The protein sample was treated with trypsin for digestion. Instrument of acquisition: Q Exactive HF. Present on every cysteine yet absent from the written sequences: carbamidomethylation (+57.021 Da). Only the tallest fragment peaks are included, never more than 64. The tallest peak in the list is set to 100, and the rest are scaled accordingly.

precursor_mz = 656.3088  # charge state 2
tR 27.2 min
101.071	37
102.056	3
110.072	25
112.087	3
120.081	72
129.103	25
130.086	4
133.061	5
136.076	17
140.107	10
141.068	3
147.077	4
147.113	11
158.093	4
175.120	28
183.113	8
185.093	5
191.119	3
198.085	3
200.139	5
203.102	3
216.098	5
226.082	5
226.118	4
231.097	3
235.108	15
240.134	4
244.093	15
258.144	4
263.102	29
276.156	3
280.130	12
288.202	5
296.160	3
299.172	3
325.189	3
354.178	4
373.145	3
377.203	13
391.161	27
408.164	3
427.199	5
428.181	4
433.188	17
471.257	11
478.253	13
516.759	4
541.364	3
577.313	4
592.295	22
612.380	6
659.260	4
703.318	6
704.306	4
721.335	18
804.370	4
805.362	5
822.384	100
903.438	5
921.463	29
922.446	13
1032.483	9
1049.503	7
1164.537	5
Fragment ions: y1 +K 147.113, y2 +E 276.156, y3 +T 377.203, y4 +T 478.253, y5 +N 592.295, y6 +E 721.335, y7 +T 822.384, y8 +V 921.463, y9 +Q 1049.503, y10 +D 1164.537, b2 +FD 263.102, b3 +Q 391.161, y1-18 129.103, y1-17 130.086, y2-18 258.144, y6-18 703.318, y6-17 704.306, y7-18 804.370, y7-17 805.362, y8-18 903.438, y9-17 1032.483, b3-18 373.145, a2 235.108, int. TT-18 185.093, int. TT 203.102, int. NT 216.098, int. TE 231.097, int. DQ 244.093, immonium Q 101.071, immonium E 102.056, immonium F 120.081
Potential peptides:
#1 FDQVTENTTEK (very strong, 99%)
PTMs: none; Theoretical neutral mass: 1310.5990 Da; Mass error: +3.1 ppm; Explained intensity: 69%; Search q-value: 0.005; Measured neutral mass: 1310.603 Da; Specificity: one end was not made by the enzyme